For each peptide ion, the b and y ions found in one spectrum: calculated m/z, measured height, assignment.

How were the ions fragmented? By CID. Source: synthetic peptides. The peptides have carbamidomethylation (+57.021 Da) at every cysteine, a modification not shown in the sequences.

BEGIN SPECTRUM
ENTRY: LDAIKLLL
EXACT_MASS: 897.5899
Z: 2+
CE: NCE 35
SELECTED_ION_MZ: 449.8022
#m/z,INTENSITY,Annotation
132.102,9,y1+
229.118,52,b2+
245.186,11,y2+
300.155,17,b3+
335.747,6,y6++
358.270,4,y3+
384.255,15,b7++
393.260,8,y7++
413.239,18,b4+
486.365,38,y4+
541.334,3,b5+
599.449,22,y5+
654.419,9,b6+
670.486,100,y6+
767.503,50,b7+
785.513,12,y7+
END SPECTRUM

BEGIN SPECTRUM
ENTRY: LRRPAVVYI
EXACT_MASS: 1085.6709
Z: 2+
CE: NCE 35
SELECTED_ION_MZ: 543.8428
#m/z,INTENSITY,Annotation
270.192,1,b2+
295.165,8,y2+
297.695,2,b5++
347.230,4,b6++
394.234,1,y3+
396.764,9,b7++
409.250,1,y7++
426.294,4,b3+
478.295,18,b8++
487.301,100,y8++
523.346,1,b4+
661.392,2,y6+
792.520,2,b7+
817.493,3,y7+
END SPECTRUM

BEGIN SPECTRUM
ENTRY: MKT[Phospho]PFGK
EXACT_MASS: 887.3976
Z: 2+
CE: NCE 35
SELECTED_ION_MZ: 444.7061
#m/z,INTENSITY,Annotation
147.113,8,y1+
204.134,29,y2+
224.631,2,y4++
260.143,100,b2+
315.138,2,y5++
343.143,63,b5++
351.203,60,y3+
371.653,16,b6++
379.186,41,y6++
448.255,16,y4+
629.269,58,y5+
685.278,10,b5+
742.299,6,b6+
757.364,89,y6+
END SPECTRUM

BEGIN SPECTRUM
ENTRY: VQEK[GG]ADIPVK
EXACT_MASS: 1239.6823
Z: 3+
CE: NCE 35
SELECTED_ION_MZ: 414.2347
#m/z,INTENSITY,Annotation
147.113,7,y1+
172.121,4,y3++
228.134,30,b2+
228.663,8,y4++
246.181,3,y2+
286.176,8,y5++
300.161,24,b4++
321.695,27,y6++
335.680,39,b5++
343.234,100,y3+
357.177,22,b3+
393.193,47,b6++
442.764,13,y7++
449.735,29,b7++
456.318,35,y4+
498.261,37,b8++
507.285,54,y8++
547.796,7,b9++
571.345,63,y5+
599.315,8,b4+
642.382,23,y6+
670.352,4,b5+
785.379,7,b6+
898.463,2,b7+
END SPECTRUM

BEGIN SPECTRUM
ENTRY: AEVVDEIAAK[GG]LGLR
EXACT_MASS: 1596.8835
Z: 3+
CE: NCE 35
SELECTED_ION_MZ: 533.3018
#m/z,INTENSITY,Annotation
173.116,4,y3++
201.087,10,b2+
288.203,2,y2+
300.155,4,b3+
345.224,7,y3+
350.727,1,y5++
386.245,3,y6++
399.224,1,b4+
421.764,2,y7++
458.309,4,y4+
478.306,1,y8++
600.341,8,y10++
627.340,1,b11++
649.875,37,y11++
699.409,100,y12++
756.377,2,b7+
763.930,1,y13++
771.484,1,y6+
827.415,1,b8+
842.521,2,y7+
END SPECTRUM

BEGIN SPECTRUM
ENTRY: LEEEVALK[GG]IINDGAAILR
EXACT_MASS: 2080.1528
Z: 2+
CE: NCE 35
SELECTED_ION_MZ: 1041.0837
#m/z,INTENSITY,Annotation
372.177,4,b3+
401.287,12,y3+
472.324,16,y4+
501.219,6,b4+
528.314,1,y10++
543.361,8,y5+
570.319,2,b9++
600.288,78,b5+
626.861,2,b10++
649.383,3,y11++
671.325,23,b6+
705.925,3,y12++
715.410,46,y7+
741.444,6,y13++
769.907,2,b13++
784.409,32,b7+
790.978,10,y14++
805.425,2,b14++
829.453,100,y8+
840.944,1,b15++
855.499,7,y15++
897.486,6,b16++
920.020,9,y16++
942.537,93,y9+
984.542,32,y17++
1026.547,27,b8+
1055.621,91,y10+
1139.631,27,b9+
1252.715,36,b10+
1297.759,69,y11+
1366.758,13,b11+
1410.843,36,y12+
1481.785,66,b12+
1538.806,2,b13+
1580.948,7,y14+
1609.843,9,b14+
1680.880,8,b15+
1793.964,13,b16+
1907.048,8,b17+
END SPECTRUM

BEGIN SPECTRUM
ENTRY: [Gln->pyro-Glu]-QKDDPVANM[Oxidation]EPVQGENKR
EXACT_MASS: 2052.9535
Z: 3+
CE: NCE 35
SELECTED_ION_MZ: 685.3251
#m/z,INTENSITY,Annotation
209.132,1,y3++
240.134,4,b2+
284.124,1,b5++
303.214,2,y2+
355.161,6,b3+
366.193,2,y6++
369.177,2,b7++
415.728,2,y7++
417.257,2,y3+
426.198,2,b8++
464.254,15,y8++
470.188,35,b4+
499.716,4,b9++
528.775,8,y9++
546.299,5,y4+
564.237,5,b10++
567.241,3,b5+
602.293,5,y10++
603.321,16,y5+
612.764,3,b11++
659.314,20,y11++
662.298,3,b12++
666.309,53,b6+
694.833,5,y12++
726.327,1,b13++
731.379,12,y6+
737.346,9,b7+
744.367,7,y13++
792.894,100,y14++
819.359,3,b15++
830.448,5,y7+
850.407,13,y15++
851.389,7,b8+
876.381,4,b16++
907.921,16,y16++
927.501,15,y8+
940.428,2,b17++
998.425,3,b9+
1056.543,2,y9+
1127.467,9,b10+
1224.520,2,b11+
END SPECTRUM

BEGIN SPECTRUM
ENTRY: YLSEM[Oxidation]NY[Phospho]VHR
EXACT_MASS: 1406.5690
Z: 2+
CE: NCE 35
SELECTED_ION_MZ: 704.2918
#m/z,INTENSITY,Annotation
277.155,7,b2+
312.178,8,y2+
364.187,3,b3+
411.246,10,y3+
458.181,5,y6++
493.229,2,b4+
522.702,6,y7++
566.218,100,y8++
617.236,2,b9++
622.760,10,y9++
640.265,8,b5+
654.276,16,y4+
754.308,1,b6+
768.319,17,y5+
915.354,20,y6+
997.337,1,b7+
1044.397,3,y7+
1096.406,4,b8+
1131.429,21,y8+
1233.465,7,b9+
END SPECTRUM

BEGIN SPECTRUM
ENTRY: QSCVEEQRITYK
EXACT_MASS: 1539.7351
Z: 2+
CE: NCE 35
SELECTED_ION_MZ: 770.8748
#m/z,INTENSITY,Annotation
310.176,33,y2+
411.224,33,y3+
524.308,17,y4+
663.330,67,y10++
680.409,50,y5+
697.822,100,b11++
706.846,33,y11++
808.468,50,y6+
937.510,67,y7+
1066.553,50,y8+
1130.526,33,b9+
1231.574,33,b10+
1394.637,17,b11+
END SPECTRUM

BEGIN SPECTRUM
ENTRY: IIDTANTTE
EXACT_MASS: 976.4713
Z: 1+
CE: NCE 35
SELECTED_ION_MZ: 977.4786
#m/z,INTENSITY,Annotation
342.202,5,b3+
443.250,9,b4+
464.199,19,y4+
514.287,36,b5+
535.236,11,y5+
628.330,59,b6+
636.284,24,y6+
729.378,100,b7+
751.310,27,y7+
830.425,92,b8+
864.395,1,y8+
END SPECTRUM

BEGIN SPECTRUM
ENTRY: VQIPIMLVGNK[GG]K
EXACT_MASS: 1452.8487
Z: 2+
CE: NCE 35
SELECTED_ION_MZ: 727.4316
#m/z,INTENSITY,Annotation
228.134,20,b2+
341.218,24,b3+
389.251,3,y2+
438.271,2,b4+
452.258,1,y7++
503.294,6,y3+
508.800,2,y8++
551.355,5,b5+
557.326,26,y9++
560.315,26,y4+
613.868,55,y10++
654.379,6,b11++
659.383,15,y5+
677.897,6,y11++
682.396,8,b6+
772.468,9,y6+
795.480,7,b7+
894.548,15,b8+
903.508,10,y7+
951.570,3,b9+
1016.592,3,y8+
1065.613,2,b10+
1113.645,100,y9+
1226.729,10,y10+
1307.750,3,b11+
END SPECTRUM

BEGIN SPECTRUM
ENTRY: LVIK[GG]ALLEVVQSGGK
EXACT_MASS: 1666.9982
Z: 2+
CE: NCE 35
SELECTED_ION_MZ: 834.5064
#m/z,INTENSITY,Annotation
261.156,4,y3+
326.244,2,b3+
337.695,1,y7++
348.188,22,y4+
433.297,1,b7++
458.759,10,y9++
476.246,22,y5+
497.818,1,b8++
515.301,1,y10++
550.819,2,y11++
568.382,20,b4+
575.315,33,y6+
639.419,18,b5+
660.916,2,b11++
671.888,39,y12++
674.383,37,y7+
704.432,4,b12++
728.430,100,y13++
732.943,1,b13++
752.503,31,b6+
761.454,5,b14++
777.964,49,y14++
803.426,68,y8+
865.587,28,b7+
916.510,53,y9+
994.630,18,b8+
1029.594,47,y10+
1093.698,24,b9+
1100.631,70,y11+
1192.766,24,b10+
1320.825,15,b11+
1342.769,9,y12+
1407.857,7,b12+
1455.853,2,y13+
1464.878,2,b13+
1521.900,3,b14+
END SPECTRUM

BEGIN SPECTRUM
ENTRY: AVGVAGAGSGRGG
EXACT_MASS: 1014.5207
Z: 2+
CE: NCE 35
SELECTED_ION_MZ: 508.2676
#m/z,INTENSITY,Annotation
171.113,7,b2+
228.134,12,b3+
281.141,1,y7++
289.162,3,y3+
327.203,30,b4+
345.170,2,y9++
346.183,15,y4+
394.704,1,y10++
398.240,35,b5+
423.215,30,y11++
433.215,16,y5+
442.241,26,b11++
455.261,9,b6+
470.752,10,b12++
472.749,2,y12++
490.237,63,y6+
526.298,25,b7+
561.274,15,y7+
583.320,7,b8+
618.295,83,y8+
670.352,8,b9+
689.333,100,y9+
727.373,2,b10+
788.401,4,y10+
845.422,26,y11+
883.474,1,b11+
END SPECTRUM

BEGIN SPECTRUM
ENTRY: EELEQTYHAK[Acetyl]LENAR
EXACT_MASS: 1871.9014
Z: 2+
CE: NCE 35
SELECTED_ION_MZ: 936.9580
#m/z,INTENSITY,Annotation
360.199,13,y3+
372.177,3,b3+
489.242,21,y4+
490.767,7,y8++
501.219,2,b4+
572.299,3,y9++
602.326,37,y5+
622.823,6,y10++
629.278,2,b5+
636.299,1,b10++
686.852,17,y11++
730.325,4,b6+
751.373,19,y12++
772.431,53,y6+
807.915,58,y13++
843.468,85,y7+
849.902,1,b14++
872.437,13,y14++
893.389,4,b7+
980.527,100,y8+
1030.448,22,b8+
1101.485,21,b9+
1143.591,56,y9+
1244.638,43,y10+
1271.590,22,b10+
1372.697,15,y11+
1384.674,12,b11+
1501.739,4,y12+
1513.717,10,b12+
1627.760,3,b13+
1698.797,3,b14+
END SPECTRUM